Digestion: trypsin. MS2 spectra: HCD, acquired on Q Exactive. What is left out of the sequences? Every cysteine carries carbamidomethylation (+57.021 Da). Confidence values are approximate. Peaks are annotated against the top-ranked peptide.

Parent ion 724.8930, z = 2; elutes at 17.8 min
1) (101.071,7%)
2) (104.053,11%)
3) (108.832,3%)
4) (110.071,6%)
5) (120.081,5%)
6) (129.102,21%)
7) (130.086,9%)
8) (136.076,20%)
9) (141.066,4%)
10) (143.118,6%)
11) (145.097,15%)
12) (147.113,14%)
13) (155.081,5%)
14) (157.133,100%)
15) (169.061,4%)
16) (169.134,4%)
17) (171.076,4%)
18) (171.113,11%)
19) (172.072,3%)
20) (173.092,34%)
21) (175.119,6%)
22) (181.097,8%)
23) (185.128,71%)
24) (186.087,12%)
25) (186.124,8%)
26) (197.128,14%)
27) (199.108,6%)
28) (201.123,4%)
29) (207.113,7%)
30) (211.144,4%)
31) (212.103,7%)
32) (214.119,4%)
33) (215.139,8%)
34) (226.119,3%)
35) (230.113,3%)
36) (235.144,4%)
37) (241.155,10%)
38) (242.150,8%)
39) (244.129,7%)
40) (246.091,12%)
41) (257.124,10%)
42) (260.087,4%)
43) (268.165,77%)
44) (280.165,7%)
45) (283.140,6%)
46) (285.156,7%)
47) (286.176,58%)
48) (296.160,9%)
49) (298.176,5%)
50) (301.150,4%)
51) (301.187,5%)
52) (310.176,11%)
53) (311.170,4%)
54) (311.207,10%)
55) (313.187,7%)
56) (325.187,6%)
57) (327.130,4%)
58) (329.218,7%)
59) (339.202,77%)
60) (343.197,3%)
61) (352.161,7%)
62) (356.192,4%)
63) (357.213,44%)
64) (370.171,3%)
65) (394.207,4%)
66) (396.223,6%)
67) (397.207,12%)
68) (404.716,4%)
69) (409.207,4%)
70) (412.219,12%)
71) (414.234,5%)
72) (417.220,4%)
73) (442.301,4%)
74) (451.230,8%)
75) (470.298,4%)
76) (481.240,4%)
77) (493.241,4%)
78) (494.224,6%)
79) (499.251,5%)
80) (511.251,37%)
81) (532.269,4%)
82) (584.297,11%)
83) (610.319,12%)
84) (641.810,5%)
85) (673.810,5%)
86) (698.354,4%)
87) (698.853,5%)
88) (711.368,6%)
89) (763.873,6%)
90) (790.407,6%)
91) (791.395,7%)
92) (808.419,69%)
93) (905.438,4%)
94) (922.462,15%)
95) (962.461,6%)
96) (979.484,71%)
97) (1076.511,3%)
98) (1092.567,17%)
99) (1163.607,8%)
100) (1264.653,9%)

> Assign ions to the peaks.
147.113 [y1 +K]; 310.176 [y2 +Y]; 397.207 [y3 +S]; 511.251 [y4 +N]; 610.319 [y5 +V]; 711.368 [y6 +T]; 808.419 [y7 +P]; 404.716 [y7²⁺]; 922.462 [y8 +N]; 979.484 [y9 +G]; 1092.567 [y10 +I]; 1163.607 [y11 +A]; 1264.653 [y12 +T]; 185.128 [b2 +AI]; 286.176 [b3 +T]; 357.213 [b4 +A]; 470.298 [b5 +I]; 129.102 [y1-H2O]; 130.086 [y1-NH3]; 493.241 [y4-H2O]; 494.224 [y4-NH3]; 790.407 [y7-H2O]; 791.395 [y7-NH3]; 905.438 [y8-NH3]; 962.461 [y9-NH3]; 481.240 [y9-H2O²⁺]; 268.165 [b3-H2O]; 339.202 [b4-H2O]; 157.133 [a2]; 329.218 [a4]; 442.301 [a5]; 143.118 [int(IG-CO)]; 145.097 [int(TA-CO)]; 155.081 [int(TA-H2O)]; 171.113 [int(IG)]; 172.072 [int(GN)]; 173.092 [int(TA)]; 181.097 [int(PT-H2O)]; 186.124 [int(VN-CO)]; 197.128 [int(IT-H2O)]; 199.108 [int(PT)]; 201.123 [int(TV)]; 212.103 [int(NP)]; 214.119 [int(VN)]; 215.139 [int(IT)]; 242.150 [int(AIG)]; 280.165 [int(PTV-H2O)]; 283.140 [int(VNS-H2O)]; 285.156 [int(IGN)]; 298.176 [int(PTV)]; 301.150 [int(VNS)]; 343.197 [int(TAIG)]; 356.192 [int(AIGN)]; 370.171 [int(GNPT)]; 412.219 [int(NPTV)]; 499.251 [int(PTVNS)]; 136.076 [Y immonium]

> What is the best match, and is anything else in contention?
AITAIGNPTVNSYK (99%)

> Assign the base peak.
m/z 157.133 corresponds to a2, i.e. the first 2 residues (AI), charge 1+, minus CO.

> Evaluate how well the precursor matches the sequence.
From the calculated m/z, 724.8908, an error of +3.0 ppm follows.

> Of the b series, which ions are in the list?
b2, b3, b4 and b5.

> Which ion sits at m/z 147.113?
m/z 147.113 = y1; the last residue (K), charge 1+.